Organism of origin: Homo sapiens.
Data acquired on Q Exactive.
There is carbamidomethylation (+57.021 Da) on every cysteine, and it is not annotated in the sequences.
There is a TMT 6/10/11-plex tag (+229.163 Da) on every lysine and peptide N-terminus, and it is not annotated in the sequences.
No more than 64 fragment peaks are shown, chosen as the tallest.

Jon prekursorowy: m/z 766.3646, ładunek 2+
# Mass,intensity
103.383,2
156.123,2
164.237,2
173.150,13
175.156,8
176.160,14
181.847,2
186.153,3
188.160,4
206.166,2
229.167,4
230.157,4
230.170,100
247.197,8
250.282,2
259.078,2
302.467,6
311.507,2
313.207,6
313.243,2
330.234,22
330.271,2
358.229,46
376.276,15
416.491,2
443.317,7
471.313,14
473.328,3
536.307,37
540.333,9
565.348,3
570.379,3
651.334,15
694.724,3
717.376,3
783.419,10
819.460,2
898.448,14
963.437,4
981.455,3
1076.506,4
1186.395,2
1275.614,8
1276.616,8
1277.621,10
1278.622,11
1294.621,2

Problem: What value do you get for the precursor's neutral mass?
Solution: Neutral mass: 1530.715 Da; formula: (m/z − 1.00728) × 2.

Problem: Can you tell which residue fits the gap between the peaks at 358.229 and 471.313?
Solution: Gap 113.084: leucine or isoleucine (L/I), residue mass 113.084.

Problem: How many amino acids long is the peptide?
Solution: Number of residues: 8.

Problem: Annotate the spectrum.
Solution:
y1 +K 376.28
y2 +C 536.31
y3 +D 651.33
b1 +Q 358.23
b2 +L 471.31
y6-98 963.44
b3-98 540.33
b5-98 783.42
b6-98 898.45
a1 330.23
a2 443.32
precursor-98^2 717.38
intact tag 230.17

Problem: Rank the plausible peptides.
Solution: QLS[Phospho]QDDCK [99%]

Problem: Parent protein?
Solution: Microtubule-associated serine/threonine-protein kinase 2 (MAST2, Q6P0Q8), residues 90 to 97.

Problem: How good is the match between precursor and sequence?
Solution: The calculated m/z equals 766.3650; accordingly, the error equals -0.6 ppm.

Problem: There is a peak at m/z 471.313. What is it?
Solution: You are looking at b2 at m/z 471.313, which corresponds to the first 2 residues (QL), charge 1+.